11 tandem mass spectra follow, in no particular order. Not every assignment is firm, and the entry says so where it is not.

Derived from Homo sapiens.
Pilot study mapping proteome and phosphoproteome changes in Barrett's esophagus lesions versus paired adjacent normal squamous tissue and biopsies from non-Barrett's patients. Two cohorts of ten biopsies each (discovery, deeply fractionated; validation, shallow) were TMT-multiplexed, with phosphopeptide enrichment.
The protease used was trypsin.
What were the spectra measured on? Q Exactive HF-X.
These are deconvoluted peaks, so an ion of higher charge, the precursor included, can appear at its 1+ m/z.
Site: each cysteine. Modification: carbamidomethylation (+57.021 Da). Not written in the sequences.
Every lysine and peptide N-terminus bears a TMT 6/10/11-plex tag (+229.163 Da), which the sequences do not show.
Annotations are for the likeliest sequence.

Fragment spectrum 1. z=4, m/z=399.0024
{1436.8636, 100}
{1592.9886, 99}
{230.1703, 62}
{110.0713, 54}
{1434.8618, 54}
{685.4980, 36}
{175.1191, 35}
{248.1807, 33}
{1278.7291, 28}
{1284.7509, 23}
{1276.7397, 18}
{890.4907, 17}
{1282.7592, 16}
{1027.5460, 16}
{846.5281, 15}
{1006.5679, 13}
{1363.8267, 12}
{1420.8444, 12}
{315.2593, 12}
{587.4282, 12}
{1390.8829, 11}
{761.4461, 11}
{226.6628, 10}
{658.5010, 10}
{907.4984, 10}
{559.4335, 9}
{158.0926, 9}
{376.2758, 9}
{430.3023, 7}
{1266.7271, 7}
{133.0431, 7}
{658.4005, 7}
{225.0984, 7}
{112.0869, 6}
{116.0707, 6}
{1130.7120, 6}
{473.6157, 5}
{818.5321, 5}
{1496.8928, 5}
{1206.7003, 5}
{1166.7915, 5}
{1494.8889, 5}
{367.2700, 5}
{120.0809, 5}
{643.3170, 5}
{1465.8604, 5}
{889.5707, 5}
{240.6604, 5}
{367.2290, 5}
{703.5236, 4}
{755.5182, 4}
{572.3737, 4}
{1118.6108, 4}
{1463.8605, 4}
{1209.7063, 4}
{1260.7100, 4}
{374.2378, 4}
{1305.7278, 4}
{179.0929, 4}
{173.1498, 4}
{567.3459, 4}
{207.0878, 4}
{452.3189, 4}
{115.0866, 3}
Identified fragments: [(175.1191, "y1+ +R"), (374.2378, "y5++"), (907.4984, "y6+ +C"), (1006.5679, "y7+ +V"), (587.4282, "b1+ +K"), (846.5281, "b3+ +VC"), (158.0926, "y1-NH3+"), (572.3737, "y3-NH3+"), (559.4335, "a1+"), (658.5010, "a2+"), (818.5321, "a3+"), (1592.9886, "prec+"), (112.0869, "immonium R-NH3"), (133.0431, "immonium C(cam)"), (230.1703, "cleaved tag")]
Match: KVCASGKR (prob. 50%); or KVCTGGKR (prob. 40%)
Another sequence also explains some of the peaks.

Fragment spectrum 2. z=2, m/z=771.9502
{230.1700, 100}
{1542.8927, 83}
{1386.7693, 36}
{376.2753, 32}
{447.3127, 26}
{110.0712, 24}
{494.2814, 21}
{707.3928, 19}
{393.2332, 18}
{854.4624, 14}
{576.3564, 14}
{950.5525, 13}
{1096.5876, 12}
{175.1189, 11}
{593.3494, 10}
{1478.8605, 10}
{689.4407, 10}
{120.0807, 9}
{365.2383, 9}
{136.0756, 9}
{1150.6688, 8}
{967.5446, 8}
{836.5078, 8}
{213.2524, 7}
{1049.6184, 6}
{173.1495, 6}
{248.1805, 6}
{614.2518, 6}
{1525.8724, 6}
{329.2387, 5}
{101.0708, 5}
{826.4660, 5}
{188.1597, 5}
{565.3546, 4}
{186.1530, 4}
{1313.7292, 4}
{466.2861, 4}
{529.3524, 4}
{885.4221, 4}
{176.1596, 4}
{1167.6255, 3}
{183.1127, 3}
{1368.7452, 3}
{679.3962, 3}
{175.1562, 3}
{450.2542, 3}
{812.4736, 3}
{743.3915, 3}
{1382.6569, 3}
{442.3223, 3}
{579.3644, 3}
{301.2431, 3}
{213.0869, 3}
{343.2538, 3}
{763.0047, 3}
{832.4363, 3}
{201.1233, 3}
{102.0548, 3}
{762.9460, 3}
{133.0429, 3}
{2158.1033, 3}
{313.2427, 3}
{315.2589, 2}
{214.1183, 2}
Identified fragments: [(376.2753, "y1+ +K"), (447.3127, "y2+ +A"), (576.3564, "y3+ +E"), (689.4407, "y4+ +L"), (836.5078, "y5+ +F"), (950.5525, "y6+ +N"), (1049.6184, "y7+ +V"), (1150.6688, "y8+ +T"), (393.2332, "b1+ +Y"), (494.2814, "b2+ +T"), (593.3494, "b3+ +V"), (707.3928, "b4+ +N"), (854.4624, "b5+ +F"), (967.5446, "b6+ +L"), (1096.5876, "b7+ +E"), (1167.6255, "b8+ +A"), (365.2383, "a1+"), (466.2861, "a2+"), (565.3546, "a3+"), (679.3962, "a4+"), (826.4660, "a5+"), (762.9460, "prec-H2O++"), (1542.8927, "prec+"), (102.0548, "immonium E"), (120.0807, "immonium F"), (136.0756, "immonium Y"), (230.1700, "cleaved tag")]
Match: YTVNFLEAK (prob. 99%)
Modified residues: only the fixed ones
Organism: Homo sapiens

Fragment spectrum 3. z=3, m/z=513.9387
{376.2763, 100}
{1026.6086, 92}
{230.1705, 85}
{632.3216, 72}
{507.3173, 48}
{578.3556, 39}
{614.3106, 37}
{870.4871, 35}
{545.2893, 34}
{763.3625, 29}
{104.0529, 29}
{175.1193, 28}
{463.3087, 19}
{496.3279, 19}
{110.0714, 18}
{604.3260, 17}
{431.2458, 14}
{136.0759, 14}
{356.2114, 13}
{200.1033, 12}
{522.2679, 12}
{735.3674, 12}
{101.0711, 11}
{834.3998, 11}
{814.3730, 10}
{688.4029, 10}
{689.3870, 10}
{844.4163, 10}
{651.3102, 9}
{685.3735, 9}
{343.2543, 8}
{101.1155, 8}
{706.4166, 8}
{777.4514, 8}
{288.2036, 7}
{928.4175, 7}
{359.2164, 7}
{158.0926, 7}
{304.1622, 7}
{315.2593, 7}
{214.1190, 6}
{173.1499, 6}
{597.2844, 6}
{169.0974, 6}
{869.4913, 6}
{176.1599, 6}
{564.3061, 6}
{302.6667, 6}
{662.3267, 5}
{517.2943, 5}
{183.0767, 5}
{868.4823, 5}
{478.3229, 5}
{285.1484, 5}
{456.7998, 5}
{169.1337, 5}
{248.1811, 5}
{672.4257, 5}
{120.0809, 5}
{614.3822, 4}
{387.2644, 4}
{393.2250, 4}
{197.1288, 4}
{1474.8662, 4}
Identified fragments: [(376.2763, "y1+ +K"), (507.3173, "y2+ +M"), (578.3556, "y3+ +A"), (706.4166, "y4+ +Q"), (777.4514, "y5+ +A"), (431.2458, "b2+ +SN"), (545.2893, "b3+ +N"), (632.3216, "b4+ +S"), (763.3625, "b5+ +M"), (834.3998, "b6+ +A"), (688.4029, "y4-H2O+"), (689.3870, "y4-NH3+"), (614.3106, "b4-H2O+"), (517.2943, "a3+"), (604.3260, "a4+"), (735.3674, "a5+"), (200.1033, "int. AQ"), (101.0711, "immonium Q"), (104.0529, "immonium M"), (230.1705, "cleaved tag")]
Match: SNNSMAQAMK (prob. 99%)
Modified residues: only the fixed ones
Organism: Homo sapiens

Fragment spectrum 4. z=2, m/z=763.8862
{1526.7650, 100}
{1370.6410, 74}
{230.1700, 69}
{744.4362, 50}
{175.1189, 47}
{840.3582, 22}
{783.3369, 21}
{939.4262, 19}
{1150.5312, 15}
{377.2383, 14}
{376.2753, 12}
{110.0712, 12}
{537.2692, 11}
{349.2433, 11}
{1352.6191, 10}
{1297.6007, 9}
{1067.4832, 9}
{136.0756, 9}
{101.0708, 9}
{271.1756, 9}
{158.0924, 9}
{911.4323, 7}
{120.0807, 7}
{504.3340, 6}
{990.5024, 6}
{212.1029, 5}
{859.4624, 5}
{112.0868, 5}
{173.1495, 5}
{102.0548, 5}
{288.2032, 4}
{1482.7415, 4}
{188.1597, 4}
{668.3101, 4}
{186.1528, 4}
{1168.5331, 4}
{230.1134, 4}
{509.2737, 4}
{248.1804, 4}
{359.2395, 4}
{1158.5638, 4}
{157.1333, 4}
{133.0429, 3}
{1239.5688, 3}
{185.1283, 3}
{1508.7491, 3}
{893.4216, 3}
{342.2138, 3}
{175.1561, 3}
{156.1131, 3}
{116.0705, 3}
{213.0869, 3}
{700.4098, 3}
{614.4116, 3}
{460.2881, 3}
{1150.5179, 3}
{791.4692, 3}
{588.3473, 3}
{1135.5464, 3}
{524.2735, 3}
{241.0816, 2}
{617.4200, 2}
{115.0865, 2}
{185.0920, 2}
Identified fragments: [(175.1189, "y1+ +R"), (288.2032, "y2+ +L"), (359.2395, "y3+ +A"), (460.2881, "y4+ +T"), (588.3473, "y5+ +Q"), (744.4362, "y7+ +GV"), (859.4624, "y8+ +D"), (990.5024, "y9+ +M"), (1150.5312, "y10+ +C"), (377.2383, "b1+ +F"), (537.2692, "b2+ +C"), (668.3101, "b3+ +M"), (783.3369, "b4+ +D"), (840.3582, "b5+ +G"), (939.4262, "b6+ +V"), (1067.4832, "b7+ +Q"), (1168.5331, "b8+ +T"), (1239.5688, "b9+ +A"), (158.0924, "y1-NH3+"), (271.1756, "y2-NH3+"), (342.2138, "y3-NH3+"), (1150.5179, "b8-H2O+"), (349.2433, "a1+"), (509.2737, "a2+"), (911.4323, "a6+"), (1526.7650, "prec+"), (157.1333, "int. AL-CO"), (185.1283, "int. AL"), (212.1029, "int. QT-H2O"), (230.1134, "int. QT"), (101.0708, "immonium Q"), (112.0868, "immonium R-NH3"), (120.0807, "immonium F"), (133.0429, "immonium C(cam)"), (230.1700, "cleaved tag")]
Match: FCMDGVQTALR (prob. 99%)
Modified residues: only the fixed ones
Organism: Homo sapiens

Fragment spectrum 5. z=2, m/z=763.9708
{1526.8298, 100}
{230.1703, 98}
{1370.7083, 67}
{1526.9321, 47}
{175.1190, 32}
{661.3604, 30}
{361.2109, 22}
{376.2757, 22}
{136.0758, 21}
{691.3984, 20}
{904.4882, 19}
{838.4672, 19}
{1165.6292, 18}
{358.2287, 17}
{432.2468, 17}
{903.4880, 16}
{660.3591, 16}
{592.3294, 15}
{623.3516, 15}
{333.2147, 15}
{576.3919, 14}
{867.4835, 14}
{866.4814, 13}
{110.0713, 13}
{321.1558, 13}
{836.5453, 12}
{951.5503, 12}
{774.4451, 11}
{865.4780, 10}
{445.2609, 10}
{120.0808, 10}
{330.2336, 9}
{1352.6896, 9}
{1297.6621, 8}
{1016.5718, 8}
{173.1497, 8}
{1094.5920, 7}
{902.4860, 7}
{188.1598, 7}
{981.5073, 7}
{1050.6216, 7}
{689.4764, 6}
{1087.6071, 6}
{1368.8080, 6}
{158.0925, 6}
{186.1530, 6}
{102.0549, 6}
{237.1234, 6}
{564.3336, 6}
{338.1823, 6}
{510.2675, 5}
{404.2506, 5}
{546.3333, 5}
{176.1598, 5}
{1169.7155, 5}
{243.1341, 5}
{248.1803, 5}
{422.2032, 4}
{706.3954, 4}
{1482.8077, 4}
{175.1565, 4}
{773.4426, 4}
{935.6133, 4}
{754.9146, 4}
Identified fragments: [(376.2757, "y1+ +K"), (576.3919, "y3+ +VT"), (689.4764, "y4+ +I"), (836.5453, "y5+ +F"), (935.6133, "y6+ +V"), (1169.7155, "y8+ +SF"), (358.2287, "b1+ +Q"), (445.2609, "b2+ +S"), (592.3294, "b3+ +F"), (691.3984, "b4+ +V"), (838.4672, "b5+ +F"), (951.5503, "b6+ +I"), (1050.6216, "b7+ +V"), (330.2336, "a1+"), (564.3336, "a3+"), (1526.9321, "prec+"), (120.0808, "immonium F"), (230.1703, "cleaved tag")]
Match: QSFVFIVTK (prob. 99%)
Modified residues: only the fixed ones
Organism: Homo sapiens

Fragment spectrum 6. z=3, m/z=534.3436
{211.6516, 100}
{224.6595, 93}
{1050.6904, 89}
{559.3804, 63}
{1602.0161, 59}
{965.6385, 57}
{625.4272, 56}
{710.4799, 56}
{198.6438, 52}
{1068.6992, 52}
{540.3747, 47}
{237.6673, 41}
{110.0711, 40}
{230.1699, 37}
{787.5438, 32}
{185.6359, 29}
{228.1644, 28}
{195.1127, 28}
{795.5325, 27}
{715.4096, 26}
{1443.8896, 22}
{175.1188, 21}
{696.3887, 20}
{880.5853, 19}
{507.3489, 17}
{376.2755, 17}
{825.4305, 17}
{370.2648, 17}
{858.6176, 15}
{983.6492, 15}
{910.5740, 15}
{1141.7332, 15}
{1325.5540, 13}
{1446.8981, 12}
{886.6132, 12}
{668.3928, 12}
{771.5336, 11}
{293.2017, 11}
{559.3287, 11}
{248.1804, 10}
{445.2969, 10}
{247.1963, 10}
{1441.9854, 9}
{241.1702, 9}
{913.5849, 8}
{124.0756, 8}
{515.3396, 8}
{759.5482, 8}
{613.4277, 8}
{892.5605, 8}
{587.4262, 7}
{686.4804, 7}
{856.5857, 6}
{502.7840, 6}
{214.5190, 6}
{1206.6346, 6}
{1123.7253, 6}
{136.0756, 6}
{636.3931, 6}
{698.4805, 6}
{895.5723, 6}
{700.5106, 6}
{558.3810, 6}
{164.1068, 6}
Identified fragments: [(175.1188, "y1+ +R"), (715.4096, "y7+"), (587.4262, "b1+ +K"), (700.5106, "b2+ +L"), (787.5438, "b3+ +S"), (886.6132, "b4+ +V"), (1141.7332, "b7+ +PAS"), (1123.7253, "b7-H2O+"), (759.5482, "a3+"), (858.6176, "a4+"), (230.1699, "cleaved tag")]
Match: KLSVPASVVSR (prob. 90%)
Modified residues: only the fixed ones
Organism: Homo sapiens

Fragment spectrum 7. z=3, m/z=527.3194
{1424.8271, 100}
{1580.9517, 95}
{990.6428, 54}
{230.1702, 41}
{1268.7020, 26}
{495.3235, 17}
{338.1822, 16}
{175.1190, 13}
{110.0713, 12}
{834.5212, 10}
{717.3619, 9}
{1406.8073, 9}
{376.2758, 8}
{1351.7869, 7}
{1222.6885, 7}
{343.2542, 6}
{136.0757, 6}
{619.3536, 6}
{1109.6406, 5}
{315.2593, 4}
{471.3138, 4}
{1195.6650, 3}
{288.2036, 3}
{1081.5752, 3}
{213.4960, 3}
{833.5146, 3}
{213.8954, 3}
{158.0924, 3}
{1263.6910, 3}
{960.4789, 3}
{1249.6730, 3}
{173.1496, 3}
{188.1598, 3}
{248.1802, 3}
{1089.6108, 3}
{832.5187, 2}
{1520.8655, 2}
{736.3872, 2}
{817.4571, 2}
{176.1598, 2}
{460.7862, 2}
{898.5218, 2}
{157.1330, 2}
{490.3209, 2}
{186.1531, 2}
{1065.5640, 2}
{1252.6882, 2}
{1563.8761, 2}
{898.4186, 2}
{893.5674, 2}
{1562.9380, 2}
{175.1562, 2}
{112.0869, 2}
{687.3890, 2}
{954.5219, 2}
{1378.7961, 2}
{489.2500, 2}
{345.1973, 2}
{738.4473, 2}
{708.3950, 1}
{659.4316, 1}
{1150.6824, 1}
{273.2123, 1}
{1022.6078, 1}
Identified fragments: [(376.2758, "y1+ +K"), (893.5674, "y3+ +CK"), (1022.6078, "y4+ +E"), (1109.6406, "y5+ +S"), (619.3536, "y6++ +Q"), (343.2542, "b1+ +L"), (471.3138, "b2+ +Q"), (687.3890, "b4+ +SE"), (315.2593, "a1+"), (230.1702, "cleaved tag")]
Match: LQSECKK (prob. 90%)
Modified residues: only the fixed ones
Organism: Homo sapiens

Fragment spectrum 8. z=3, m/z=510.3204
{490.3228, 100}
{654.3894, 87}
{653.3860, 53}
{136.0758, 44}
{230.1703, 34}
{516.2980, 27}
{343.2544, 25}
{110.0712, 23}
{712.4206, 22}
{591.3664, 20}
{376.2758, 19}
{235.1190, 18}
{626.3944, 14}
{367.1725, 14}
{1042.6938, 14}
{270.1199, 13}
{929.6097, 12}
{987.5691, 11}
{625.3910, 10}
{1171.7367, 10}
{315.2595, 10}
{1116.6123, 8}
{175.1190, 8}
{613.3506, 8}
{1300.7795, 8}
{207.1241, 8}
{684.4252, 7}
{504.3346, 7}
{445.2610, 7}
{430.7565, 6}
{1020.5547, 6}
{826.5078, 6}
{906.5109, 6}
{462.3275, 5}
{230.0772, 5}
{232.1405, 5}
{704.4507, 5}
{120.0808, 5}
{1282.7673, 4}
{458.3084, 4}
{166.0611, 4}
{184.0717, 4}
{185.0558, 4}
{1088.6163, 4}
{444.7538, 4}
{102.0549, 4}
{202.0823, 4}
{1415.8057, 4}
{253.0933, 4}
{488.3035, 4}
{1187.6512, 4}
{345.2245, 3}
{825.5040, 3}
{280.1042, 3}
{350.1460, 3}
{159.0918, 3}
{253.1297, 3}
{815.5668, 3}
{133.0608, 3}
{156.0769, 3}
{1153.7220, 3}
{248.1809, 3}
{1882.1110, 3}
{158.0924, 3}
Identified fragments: [(376.2758, "y1+ +K"), (504.3346, "y2+ +Q"), (591.3664, "y3+ +S"), (704.4507, "y4+ +L"), (445.2610, "b2+ +SQ"), (516.2980, "b3+ +A"), (613.3506, "b4+ +P"), (712.4206, "b5+ +V"), (825.5040, "b6+ +L"), (488.3035, "a3+"), (684.4252, "a5+"), (230.1703, "cleaved tag")]
Match: SQAPVLLSQK (prob. 99%)
Modified residues: only the fixed ones
Organism: Homo sapiens

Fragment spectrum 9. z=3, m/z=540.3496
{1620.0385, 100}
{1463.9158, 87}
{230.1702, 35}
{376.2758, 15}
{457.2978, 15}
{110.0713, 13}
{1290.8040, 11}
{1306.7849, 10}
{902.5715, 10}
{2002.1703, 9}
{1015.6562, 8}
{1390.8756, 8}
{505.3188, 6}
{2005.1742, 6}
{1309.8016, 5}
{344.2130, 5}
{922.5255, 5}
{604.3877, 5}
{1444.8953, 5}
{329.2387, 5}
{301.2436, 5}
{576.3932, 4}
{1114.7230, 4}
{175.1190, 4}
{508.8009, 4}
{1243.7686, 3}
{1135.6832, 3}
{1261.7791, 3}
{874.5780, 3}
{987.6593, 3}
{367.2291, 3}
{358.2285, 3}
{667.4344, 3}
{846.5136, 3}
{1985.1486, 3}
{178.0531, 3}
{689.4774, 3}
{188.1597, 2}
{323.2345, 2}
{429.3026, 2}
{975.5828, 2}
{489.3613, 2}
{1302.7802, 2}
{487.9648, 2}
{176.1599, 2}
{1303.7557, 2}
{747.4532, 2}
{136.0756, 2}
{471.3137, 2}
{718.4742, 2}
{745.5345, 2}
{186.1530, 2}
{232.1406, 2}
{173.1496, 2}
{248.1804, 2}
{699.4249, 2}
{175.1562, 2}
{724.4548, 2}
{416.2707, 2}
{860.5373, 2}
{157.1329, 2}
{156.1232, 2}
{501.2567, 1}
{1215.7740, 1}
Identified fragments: [(376.2758, "y1+ +K"), (505.3188, "y2+ +E"), (604.3877, "y3+ +V"), (846.5136, "y5+ +EL"), (1290.8040, "y7+ +SK"), (329.2387, "b1+ +V"), (416.2707, "b2+ +S"), (902.5715, "b4+ +KE"), (1015.6562, "b5+ +L"), (1114.7230, "b6+ +V"), (1243.7686, "b7+ +E"), (301.2436, "a1+"), (745.5345, "a3+"), (874.5780, "a4+"), (987.6593, "a5+"), (1215.7740, "a7+"), (230.1702, "cleaved tag")]
Match: VSKELVEK (prob. 99%)
Modified residues: only the fixed ones
Organism: Homo sapiens

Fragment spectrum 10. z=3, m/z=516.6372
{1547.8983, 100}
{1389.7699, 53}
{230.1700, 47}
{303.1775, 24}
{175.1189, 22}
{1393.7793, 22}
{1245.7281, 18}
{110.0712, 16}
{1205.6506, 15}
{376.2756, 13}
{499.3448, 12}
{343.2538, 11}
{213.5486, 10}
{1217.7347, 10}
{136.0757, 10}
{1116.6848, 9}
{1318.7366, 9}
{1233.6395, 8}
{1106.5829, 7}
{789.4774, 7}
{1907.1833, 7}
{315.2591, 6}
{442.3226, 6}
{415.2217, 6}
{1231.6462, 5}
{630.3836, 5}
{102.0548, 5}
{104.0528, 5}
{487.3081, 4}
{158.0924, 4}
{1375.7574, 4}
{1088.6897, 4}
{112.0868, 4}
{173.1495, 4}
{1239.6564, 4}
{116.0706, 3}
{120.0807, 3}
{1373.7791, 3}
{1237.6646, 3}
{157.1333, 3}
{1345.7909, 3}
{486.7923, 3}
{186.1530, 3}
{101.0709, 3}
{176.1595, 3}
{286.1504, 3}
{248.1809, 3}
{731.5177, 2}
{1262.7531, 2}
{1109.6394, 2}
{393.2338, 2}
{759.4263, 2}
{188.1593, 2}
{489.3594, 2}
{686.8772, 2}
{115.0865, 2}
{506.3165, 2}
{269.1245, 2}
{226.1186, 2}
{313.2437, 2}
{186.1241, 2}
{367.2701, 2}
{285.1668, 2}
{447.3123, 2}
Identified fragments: [(175.1189, "y1+ +R"), (303.1775, "y2+ +Q"), (789.4774, "y4+ +KE"), (1106.5829, "y7+ +GME"), (1205.6506, "y8+ +V"), (343.2538, "b1+ +L"), (442.3226, "b2+ +V"), (499.3448, "b3+ +G"), (630.3836, "b4+ +M"), (759.4263, "b5+ +E"), (1116.6848, "b6+ +K"), (1245.7281, "b7+ +E"), (1373.7791, "b8+ +Q"), (158.0924, "y1-NH3+"), (285.1668, "y2-H2O+"), (286.1504, "y2-NH3+"), (315.2591, "a1+"), (1088.6897, "a6+"), (1217.7347, "a7+"), (1345.7909, "a8+"), (1547.8983, "prec+"), (101.0709, "immonium Q"), (102.0548, "immonium E"), (104.0528, "immonium M"), (112.0868, "immonium R-NH3"), (230.1700, "cleaved tag")]
Match: LVGMEKEQR (prob. 99%)
Modified residues: only the fixed ones
Organism: Homo sapiens

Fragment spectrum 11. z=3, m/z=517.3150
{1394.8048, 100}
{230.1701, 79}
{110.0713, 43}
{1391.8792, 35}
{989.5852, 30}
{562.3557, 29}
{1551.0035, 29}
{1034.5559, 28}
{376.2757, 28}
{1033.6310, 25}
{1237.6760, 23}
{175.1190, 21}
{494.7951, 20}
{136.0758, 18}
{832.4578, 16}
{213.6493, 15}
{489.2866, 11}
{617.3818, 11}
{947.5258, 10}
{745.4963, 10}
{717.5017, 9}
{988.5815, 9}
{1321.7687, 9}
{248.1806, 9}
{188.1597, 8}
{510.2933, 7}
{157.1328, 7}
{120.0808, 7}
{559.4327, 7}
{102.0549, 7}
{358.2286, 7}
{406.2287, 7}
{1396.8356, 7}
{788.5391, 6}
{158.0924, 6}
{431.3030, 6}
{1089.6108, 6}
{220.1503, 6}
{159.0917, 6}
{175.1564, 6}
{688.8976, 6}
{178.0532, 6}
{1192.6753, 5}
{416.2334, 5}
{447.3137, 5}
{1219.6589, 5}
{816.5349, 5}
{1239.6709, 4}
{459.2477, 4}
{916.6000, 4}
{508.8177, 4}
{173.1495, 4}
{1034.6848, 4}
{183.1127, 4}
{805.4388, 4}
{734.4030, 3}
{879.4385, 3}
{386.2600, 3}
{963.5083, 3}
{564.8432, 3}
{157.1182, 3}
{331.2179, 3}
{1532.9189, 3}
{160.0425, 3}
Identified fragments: [(376.2757, "y1+ +K"), (562.3557, "y2+ +W"), (734.4030, "y4+ +GD"), (805.4388, "y5+ +A"), (963.5083, "y7+ +GT"), (745.4963, "b3+ +KGT"), (816.5349, "b4+ +A"), (988.5815, "b6+ +GD"), (494.7951, "b6++"), (559.4327, "a1+"), (717.5017, "a3+"), (788.5391, "a4+"), (159.0917, "immonium W"), (230.1701, "cleaved tag")]
Match: KGTAGDWK (prob. 98%)
Modified residues: only the fixed ones
Organism: Homo sapiens